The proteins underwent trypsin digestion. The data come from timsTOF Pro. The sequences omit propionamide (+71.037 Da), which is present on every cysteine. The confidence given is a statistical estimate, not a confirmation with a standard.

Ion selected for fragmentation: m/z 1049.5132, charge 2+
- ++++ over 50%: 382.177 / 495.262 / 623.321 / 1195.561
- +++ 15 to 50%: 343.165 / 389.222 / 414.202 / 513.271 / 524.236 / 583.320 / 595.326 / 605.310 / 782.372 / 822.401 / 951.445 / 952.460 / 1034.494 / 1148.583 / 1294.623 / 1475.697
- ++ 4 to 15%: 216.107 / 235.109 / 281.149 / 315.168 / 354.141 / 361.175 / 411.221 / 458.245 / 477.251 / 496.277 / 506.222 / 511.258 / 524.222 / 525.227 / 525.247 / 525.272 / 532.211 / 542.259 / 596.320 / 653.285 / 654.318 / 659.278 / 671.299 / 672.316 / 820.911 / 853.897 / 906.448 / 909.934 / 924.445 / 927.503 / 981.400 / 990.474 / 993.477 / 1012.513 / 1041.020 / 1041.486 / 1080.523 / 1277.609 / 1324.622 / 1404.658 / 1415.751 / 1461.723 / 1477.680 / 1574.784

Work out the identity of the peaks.
y2 = 281.149, y4 = 524.236, y7 = 822.401, y8 = 951.445, y13 = 1475.697, b2 = 235.109, b3 = 382.177, b4 = 495.262, b5 = 623.321, b8 = 906.448, b9 = 1034.494, b12 = 1404.658, b13 = 1461.723, b14 = 1574.784, y4-H2O = 506.222, b4-H2O = 477.251, b5-H2O = 605.310, a5 = 595.326, internal QDV = 343.165, internal FLQ = 389.222, internal GIQD = 414.202

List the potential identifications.
SFFLQPGEQLEQGIQDVY
Estimated confidence: firm
Competing matches: nothing close

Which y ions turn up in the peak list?
y2, y4, y7, y8 and y13.

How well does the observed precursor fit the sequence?
The computed m/z is 1049.5100; the error is therefore +3.0 ppm.

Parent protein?
Major vault protein (MVP, Q14764), residues 307 to 324.

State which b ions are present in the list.
b2, b3, b4, b5, b8, b9, b12, b13 and b14.